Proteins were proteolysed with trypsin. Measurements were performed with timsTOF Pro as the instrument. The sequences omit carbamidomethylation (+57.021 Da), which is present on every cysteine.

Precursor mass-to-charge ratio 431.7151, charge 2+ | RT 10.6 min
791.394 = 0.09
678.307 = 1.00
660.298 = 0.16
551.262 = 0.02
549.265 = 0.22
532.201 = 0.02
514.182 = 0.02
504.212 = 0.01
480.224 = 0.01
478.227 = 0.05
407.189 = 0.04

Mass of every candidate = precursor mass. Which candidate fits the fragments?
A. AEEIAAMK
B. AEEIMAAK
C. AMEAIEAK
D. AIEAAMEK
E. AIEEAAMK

Choose D, AIEAAMEK. Matched fragment ions of the b and y series: 1 for A, 1 for B, 1 for C, 5 for D and 3 for E.

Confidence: 0.99
Ions assigned: 407.189 = y_3 | 478.227 = y_4 | 549.265 = y_5 | 660.298 = y_6-H2O | 678.307 = y_6 | 791.394 = y_7